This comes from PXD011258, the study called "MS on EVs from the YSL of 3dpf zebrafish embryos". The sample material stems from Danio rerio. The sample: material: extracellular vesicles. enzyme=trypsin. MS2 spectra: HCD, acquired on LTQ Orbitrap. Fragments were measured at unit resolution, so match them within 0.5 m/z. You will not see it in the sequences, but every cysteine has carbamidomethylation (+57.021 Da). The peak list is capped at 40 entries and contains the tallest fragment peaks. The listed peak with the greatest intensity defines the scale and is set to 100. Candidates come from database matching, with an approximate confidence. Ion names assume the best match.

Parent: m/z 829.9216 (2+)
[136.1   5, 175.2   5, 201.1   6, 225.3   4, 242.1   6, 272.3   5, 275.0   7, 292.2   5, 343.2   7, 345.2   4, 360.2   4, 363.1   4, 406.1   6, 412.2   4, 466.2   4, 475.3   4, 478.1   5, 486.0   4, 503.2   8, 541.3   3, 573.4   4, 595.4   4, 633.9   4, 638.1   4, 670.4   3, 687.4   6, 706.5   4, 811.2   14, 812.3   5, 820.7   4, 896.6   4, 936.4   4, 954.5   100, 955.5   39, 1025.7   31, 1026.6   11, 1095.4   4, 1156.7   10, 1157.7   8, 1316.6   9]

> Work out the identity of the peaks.
m/z 175.2: y1
m/z 201.1: a2
m/z 343.2: b3
m/z 345.2: y3
m/z 475.3: a4
m/z 486.0: b4-NH3
m/z 503.2: b4
m/z 670.4: y6-NH3
m/z 954.5: y9
m/z 955.5: y9 13C
m/z 1025.7: y10
m/z 1026.6: y10 13C
m/z 1156.7: y11
m/z 1157.7: y11 13C
m/z 1316.6: y12

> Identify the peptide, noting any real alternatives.
DLNCMAPGLTIQAVR
Probability: 99%

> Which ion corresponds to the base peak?
That peak, m/z 954.5, is y9: the last 9 residues (PGLTIQAVR), charge 1+.